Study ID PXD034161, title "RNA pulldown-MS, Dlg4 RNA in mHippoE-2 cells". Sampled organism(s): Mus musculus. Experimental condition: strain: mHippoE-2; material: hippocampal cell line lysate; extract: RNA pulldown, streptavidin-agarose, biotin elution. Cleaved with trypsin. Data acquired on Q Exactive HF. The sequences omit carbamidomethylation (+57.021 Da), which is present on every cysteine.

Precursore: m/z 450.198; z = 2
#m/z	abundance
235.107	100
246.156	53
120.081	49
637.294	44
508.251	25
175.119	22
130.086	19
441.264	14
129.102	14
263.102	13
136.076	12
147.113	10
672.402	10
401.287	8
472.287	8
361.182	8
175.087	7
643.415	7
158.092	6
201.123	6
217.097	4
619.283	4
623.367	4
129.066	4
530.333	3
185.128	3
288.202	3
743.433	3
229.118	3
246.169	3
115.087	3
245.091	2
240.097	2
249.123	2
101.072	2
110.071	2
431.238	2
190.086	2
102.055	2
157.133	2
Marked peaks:
| m/z | ion |
|---|---|
| 235.107 | a(2) |
| 246.156 | y(2) |
| 120.081 | F immonium |
| 637.294 | y(5) |
| 508.251 | y(4) |
| 175.119 | y(1) |
| 263.102 | b(2) |
| 361.182 | y(3) |
| 158.092 | y(1)-NH3 |
| 619.283 | y(5)-H2O |
| 245.091 | b(2)-H2O |
| 102.055 | E immonium |
Candidates:
1. DFEFDAR (99%)
Modified residues: none
Monoisotopic mass: 898.3821 Da
Backbone bonds with an ion: 5 of 6
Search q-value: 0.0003
Organism: Mus musculus
Measured neutral mass: 898.381 Da